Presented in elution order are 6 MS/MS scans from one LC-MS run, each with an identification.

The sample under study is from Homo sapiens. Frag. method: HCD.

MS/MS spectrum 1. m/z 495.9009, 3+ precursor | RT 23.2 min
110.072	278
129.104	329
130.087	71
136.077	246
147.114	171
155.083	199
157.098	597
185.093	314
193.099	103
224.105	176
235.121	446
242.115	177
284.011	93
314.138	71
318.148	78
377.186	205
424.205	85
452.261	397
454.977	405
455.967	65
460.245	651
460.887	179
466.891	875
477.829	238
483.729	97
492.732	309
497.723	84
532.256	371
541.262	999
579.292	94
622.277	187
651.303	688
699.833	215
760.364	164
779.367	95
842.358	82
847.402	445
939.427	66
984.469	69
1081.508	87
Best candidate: SPGYPHSYHPSEK
How sure: very strong, 99%
Modified residues: none
Source protein: Neuropilin-1 (NRP1, O14786)
Residues: 41-53
Taxon: Homo sapiens
Neutral mass: 1484.681 Da
Fragment annotation: 541.262 y9 2+; 466.891 y12 3+; 651.303 y11 2+; 460.245 y4; 157.098 a2; 235.121 PH internal; 847.402 y7; 532.256 y9-H2O 2+; 129.104 y1-H2O; 185.093 b2; 492.732 y8 2+; 110.072 immonium H; 136.077 immonium Y; 699.833 y12 2+; 155.083 PG internal; 622.277 PHSYH internal; 242.115 b3; 224.105 b3-H2O; 147.114 y1; 760.364 y6; 483.729 y8-H2O 2+; 579.292 y5-H2O; 1081.508 y9; 424.205 y7 2+; 318.148 PGY internal; 314.138 PSE internal; 130.087 y1-NH3; 984.469 y8

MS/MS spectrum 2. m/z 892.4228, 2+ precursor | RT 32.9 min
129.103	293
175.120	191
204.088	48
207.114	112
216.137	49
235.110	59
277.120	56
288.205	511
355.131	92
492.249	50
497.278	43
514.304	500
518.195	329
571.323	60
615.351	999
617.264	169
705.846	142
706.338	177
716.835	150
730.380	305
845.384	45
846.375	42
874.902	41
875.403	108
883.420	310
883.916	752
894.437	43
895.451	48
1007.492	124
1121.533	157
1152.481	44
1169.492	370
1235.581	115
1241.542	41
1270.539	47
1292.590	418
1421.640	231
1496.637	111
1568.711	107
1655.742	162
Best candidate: KSFEGNNNYDTPELR
How sure: very strong, 99%
Modified residues: none
Source protein: Neuropilin-1 (NRP1, O14786)
Residues: 538-552
Taxon: Homo sapiens
Neutral mass: 1782.831 Da
Fragment annotation: 615.351 y5; 883.916 p-NH3 2+; 288.205 y2; 514.304 y4; 1292.590 y11; 1169.492 b10; 883.420 p-H2O 2+; 730.380 y6; 1421.640 y12; 175.120 y1; 1655.742 y14; 1121.533 y9; 1007.492 y8; 1235.581 y10; 207.114 SF-CO internal; 1496.637 b13; 1568.711 y13; 235.110 SF internal; 277.120 FE internal; 492.249 b4; 216.137 b2; 1270.539 b11; 1152.481 b10-NH3; 497.278 y4-NH3

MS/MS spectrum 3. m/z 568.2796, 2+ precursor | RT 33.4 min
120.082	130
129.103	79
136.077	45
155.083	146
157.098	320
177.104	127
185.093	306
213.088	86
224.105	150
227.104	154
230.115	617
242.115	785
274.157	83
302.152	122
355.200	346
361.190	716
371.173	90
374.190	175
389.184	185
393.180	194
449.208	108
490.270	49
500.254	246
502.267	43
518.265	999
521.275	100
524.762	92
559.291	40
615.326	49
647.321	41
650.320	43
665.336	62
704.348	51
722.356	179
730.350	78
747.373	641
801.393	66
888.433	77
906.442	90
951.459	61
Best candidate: SPGFPEKYPN
How sure: very strong, 99%
Modified residues: none
Source protein: Neuropilin-1 (NRP1, O14786)
Residues: 160-169
Taxon: Homo sapiens
Neutral mass: 1134.545 Da
Fragment annotation: 518.265 PEKY internal; 242.115 b3; 361.190 a4; 747.373 y6; 230.115 y2; 355.200 PEK internal; 157.098 a2; 185.093 b2; 393.180 y3; 389.184 b4; 374.190 y6 2+; 227.104 PE internal; 224.105 b3-H2O; 155.083 PG internal; 120.082 immonium F; 302.152 PGF internal; 521.275 y4; 524.762 y9 2+; 906.442 b8; 371.173 b4-H2O; 213.088 y2-NH3; 730.350 y6-NH3; 888.433 b8-H2O; 951.459 y8; 136.077 immonium Y; 650.320 y5; 502.267 FPEK internal

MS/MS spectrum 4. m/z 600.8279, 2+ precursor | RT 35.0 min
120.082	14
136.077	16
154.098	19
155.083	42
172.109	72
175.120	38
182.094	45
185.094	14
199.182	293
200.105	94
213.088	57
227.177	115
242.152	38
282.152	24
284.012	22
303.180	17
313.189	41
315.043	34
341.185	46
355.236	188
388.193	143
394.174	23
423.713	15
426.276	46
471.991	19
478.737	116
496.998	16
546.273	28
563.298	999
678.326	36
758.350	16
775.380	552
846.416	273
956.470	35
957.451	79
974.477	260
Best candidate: LIQAPDPYQR
How sure: very strong, 99%
Modified residues: none
Source protein: Neuropilin-1 (NRP1, O14786)
Residues: 57-66
Taxon: Homo sapiens
Neutral mass: 1199.641 Da
Fragment annotation: 563.298 y4; 775.380 y6; 199.182 a2; 846.416 y7; 974.477 y8; 355.236 b3; 388.193 y6 2+; 478.737 y8-H2O 2+; 227.177 b2; 200.105 QA internal; 957.451 y8-NH3; 172.109 QA-CO internal; 213.088 PD internal; 426.276 b4; 313.189 IQA internal; 175.120 y1; 242.152 IQ internal; 678.326 y5; 956.470 y8-H2O; 546.273 y4-NH3; 303.180 y2; 758.350 y6-NH3; 136.077 immonium Y; 423.713 y7 2+; 185.094 PD-CO internal

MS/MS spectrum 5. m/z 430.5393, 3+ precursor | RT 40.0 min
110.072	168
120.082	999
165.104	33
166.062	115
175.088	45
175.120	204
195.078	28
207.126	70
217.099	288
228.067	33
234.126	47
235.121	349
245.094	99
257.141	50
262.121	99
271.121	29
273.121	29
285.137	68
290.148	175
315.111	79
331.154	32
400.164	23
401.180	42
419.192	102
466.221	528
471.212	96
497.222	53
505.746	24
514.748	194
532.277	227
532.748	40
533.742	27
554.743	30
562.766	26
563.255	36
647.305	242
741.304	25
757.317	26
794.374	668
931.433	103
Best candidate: FNPHFDLEDR
How sure: very strong, 99%
Modified residues: none
Source protein: Neuropilin-1 (NRP1, O14786)
Residues: 71-80
Taxon: Homo sapiens
Neutral mass: 1288.596 Da
Fragment annotation: 120.082 immonium F; 794.374 y6; 466.221 y7 2+; 235.121 PH internal; 647.305 y5; 532.277 y4; 175.120 y1; 514.748 y8 2+; 290.148 y2; 110.072 immonium H; 931.433 y7; 419.192 y3; 245.094 b2-NH3; 262.121 b2; 207.126 PH-CO internal; 285.137 HF internal; 497.222 PHFD internal; 257.141 HF-CO internal; 234.126 a2; 401.180 y3-H2O; 563.255 y9-NH3 2+; 273.121 y2-NH3; 562.766 y9-H2O 2+; 741.304 b6-NH3; 505.746 y8-H2O 2+; 400.164 HFD internal

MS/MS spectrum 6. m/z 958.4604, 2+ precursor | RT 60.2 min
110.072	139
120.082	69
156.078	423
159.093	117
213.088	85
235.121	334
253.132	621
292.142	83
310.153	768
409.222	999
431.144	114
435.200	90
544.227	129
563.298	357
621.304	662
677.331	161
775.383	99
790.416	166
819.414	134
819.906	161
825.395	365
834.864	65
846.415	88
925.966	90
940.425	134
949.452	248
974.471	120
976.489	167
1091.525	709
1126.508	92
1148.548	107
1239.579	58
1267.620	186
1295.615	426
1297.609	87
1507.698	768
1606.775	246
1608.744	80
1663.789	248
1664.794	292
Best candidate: YDRLEIWDGFPDVGPH
How sure: very strong, 99%
Modified residues: none
Source protein: Neuropilin-1 (NRP1, O14786)
Residues: 208-223
Taxon: Homo sapiens
Neutral mass: 1914.906 Da
Fragment annotation: 409.222 y4; 310.153 y3; 1507.698 b12; 1091.525 b8; 621.304 y6; 253.132 y2; 1295.615 b10; 156.078 y1; 825.395 y8; 235.121 y2-H2O; 1664.794 b14 13C; 949.452 p-H2O 2+; 1663.789 b14; 1606.775 b13; 1267.620 a10; 976.489 b7; 790.416 b6; 677.331 b5; 110.072 immonium H; 819.414 y14 2+; 940.425 y9; 159.093 immonium W; 1148.548 b9; 1126.508 y10; 435.200 b3; 213.088 PD internal; 292.142 y3-H2O; 120.082 immonium F; 1239.579 y11